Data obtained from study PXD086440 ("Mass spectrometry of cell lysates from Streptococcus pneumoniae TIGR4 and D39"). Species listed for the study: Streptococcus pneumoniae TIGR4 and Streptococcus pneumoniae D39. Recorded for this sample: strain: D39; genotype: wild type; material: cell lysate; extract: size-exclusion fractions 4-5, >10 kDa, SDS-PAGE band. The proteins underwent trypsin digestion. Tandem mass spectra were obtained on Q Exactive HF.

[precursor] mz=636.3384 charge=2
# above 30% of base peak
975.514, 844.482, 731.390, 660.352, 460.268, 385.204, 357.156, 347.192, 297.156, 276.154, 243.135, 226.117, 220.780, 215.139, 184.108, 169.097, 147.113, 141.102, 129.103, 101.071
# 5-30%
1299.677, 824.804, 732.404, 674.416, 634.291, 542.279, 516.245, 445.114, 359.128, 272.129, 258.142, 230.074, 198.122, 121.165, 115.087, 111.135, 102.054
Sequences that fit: {"APQMIAAELAEK": 0.99}
Precursor error: +2.5 ppm
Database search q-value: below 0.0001
From protein: Arginine--tRNA ligase (argS, Q04I94)
Protein positions: 52-63
Taxon: Streptococcus pneumoniae
Residues whose order the peaks leave open: A1-P2, A7-E8
Fragment annotation: y1 at 147.113, y2 at 276.154, y3 at 347.192, y4 at 460.268, y6 at 660.352, y7 at 731.390, y8 at 844.482, y9 at 975.514, b2 at 169.097, b3 at 297.156, y1-18 at 129.103, y2-18 at 258.142, a2 at 141.102, int PQM at 357.156, int IAAE at 385.204, immonium Q at 101.071, immonium E at 102.054